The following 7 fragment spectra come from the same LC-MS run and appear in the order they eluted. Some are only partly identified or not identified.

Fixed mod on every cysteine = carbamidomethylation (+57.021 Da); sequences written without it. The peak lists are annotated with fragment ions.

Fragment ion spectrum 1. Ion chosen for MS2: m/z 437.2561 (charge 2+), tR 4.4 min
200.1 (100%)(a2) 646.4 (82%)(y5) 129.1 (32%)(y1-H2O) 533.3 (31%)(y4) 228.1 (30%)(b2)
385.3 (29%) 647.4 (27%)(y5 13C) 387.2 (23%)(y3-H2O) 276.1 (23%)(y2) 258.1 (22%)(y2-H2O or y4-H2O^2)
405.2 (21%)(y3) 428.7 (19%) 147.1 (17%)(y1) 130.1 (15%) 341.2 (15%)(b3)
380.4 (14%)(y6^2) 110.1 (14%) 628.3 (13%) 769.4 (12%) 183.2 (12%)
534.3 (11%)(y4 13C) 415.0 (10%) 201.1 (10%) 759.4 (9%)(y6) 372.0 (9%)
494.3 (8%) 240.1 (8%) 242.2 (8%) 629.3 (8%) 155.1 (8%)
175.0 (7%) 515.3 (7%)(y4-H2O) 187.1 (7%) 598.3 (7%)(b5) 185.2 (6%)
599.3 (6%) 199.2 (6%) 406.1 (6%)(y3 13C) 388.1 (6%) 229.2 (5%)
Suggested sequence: NLLKEEK
Match probability: 95%

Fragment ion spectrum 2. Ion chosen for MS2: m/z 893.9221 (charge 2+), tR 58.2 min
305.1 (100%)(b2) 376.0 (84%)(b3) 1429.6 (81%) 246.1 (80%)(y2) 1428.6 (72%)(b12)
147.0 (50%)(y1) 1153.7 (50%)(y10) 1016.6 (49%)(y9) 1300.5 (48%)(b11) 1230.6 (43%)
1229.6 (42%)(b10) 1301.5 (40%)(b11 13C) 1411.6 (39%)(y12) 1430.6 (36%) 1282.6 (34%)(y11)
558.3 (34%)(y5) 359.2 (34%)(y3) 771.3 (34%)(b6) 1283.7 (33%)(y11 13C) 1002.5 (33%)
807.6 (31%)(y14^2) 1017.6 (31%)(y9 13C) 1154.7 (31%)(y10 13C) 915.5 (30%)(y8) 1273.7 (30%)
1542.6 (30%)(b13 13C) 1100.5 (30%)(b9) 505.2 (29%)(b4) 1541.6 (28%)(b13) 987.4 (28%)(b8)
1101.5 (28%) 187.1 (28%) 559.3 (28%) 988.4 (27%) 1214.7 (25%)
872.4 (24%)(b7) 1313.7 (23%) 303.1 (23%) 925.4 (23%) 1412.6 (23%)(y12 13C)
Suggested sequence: [Acetyl]-MMAEEHTDLEAQIVK
Match probability: 99%
Protein's organism: Homo sapiens

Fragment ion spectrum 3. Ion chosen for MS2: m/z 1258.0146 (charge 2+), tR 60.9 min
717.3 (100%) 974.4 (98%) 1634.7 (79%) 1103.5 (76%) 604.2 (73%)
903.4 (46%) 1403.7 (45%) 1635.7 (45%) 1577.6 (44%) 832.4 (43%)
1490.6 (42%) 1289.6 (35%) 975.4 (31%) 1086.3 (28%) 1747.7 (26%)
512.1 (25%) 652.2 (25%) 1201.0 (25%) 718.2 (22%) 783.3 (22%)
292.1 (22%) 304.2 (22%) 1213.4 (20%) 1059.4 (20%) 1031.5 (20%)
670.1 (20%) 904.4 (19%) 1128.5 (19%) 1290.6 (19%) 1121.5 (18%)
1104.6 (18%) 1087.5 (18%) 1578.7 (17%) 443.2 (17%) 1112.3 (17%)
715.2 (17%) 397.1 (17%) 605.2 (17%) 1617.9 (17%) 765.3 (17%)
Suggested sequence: no confident match

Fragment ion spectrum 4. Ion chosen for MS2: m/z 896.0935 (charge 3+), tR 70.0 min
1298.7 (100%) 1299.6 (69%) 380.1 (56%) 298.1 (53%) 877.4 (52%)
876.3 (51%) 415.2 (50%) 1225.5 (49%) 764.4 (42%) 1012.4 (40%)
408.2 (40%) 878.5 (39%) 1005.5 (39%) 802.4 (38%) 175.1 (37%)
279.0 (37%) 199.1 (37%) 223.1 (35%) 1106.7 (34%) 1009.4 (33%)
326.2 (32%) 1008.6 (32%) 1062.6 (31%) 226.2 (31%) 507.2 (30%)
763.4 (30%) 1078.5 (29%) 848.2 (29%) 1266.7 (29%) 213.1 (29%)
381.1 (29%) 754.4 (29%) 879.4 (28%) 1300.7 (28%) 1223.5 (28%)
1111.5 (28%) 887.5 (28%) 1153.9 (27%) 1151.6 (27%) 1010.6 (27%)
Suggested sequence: unidentified

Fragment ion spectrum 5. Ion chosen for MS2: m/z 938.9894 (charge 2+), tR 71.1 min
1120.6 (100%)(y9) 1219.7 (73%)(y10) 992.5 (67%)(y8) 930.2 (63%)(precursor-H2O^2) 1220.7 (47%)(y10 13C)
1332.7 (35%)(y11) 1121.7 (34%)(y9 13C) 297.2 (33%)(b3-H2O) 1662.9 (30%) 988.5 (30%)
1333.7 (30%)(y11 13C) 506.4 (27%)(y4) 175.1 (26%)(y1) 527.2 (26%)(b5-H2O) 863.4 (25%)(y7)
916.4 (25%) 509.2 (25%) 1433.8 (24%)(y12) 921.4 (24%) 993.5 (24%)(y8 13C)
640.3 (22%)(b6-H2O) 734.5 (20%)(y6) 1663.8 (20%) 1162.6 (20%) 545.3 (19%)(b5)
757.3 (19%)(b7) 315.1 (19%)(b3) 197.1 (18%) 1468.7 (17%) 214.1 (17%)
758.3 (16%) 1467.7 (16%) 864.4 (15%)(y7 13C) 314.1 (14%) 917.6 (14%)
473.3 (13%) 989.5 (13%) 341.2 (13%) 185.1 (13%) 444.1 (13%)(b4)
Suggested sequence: EGQETLVKEEVEAFLR
Match probability: 99%
Protein's organism: Homo sapiens

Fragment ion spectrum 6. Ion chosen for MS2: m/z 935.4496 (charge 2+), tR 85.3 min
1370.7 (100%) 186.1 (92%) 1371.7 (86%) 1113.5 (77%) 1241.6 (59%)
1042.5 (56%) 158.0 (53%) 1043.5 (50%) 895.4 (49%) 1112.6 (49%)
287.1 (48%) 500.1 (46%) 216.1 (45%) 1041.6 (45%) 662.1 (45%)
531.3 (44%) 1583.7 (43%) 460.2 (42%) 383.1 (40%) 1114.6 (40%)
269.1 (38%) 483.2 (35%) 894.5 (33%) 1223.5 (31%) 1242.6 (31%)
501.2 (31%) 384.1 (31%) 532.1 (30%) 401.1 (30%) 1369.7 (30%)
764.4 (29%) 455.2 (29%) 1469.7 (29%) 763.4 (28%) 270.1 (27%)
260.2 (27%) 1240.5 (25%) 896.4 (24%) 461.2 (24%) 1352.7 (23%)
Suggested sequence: no confident match

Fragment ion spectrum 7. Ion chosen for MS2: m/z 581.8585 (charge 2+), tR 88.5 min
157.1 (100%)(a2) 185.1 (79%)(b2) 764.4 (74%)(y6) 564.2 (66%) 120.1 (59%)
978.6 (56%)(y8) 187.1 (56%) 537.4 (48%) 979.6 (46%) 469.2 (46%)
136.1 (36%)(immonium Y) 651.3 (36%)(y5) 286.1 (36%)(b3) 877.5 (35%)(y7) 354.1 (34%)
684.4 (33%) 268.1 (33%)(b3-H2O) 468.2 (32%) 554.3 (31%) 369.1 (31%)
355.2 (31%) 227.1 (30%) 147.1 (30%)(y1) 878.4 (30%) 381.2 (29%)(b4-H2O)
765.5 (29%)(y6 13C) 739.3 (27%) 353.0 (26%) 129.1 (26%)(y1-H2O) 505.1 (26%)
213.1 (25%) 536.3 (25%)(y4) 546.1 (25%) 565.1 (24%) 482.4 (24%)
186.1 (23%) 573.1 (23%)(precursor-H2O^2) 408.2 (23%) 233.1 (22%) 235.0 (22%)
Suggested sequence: ALTLLDYLIK
Match probability: 50%
Runners-up: ALTLLDYLLK (50%)

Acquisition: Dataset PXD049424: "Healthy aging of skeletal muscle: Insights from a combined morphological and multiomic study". The sample is from Homo sapiens. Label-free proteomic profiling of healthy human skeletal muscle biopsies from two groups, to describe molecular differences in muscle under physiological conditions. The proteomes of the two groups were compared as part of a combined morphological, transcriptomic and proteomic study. Experimental condition: material: skeletal muscle biopsy; clinical group: healthy (no neuromuscular disorder); extract: whole tissue protein lysate, tryptic digest. The proteins were cleaved with trypsin. MS2 spectra: HCD, acquired on Orbitrap Fusion Lumos. Fragment m/z values are accurate only to about 0.5.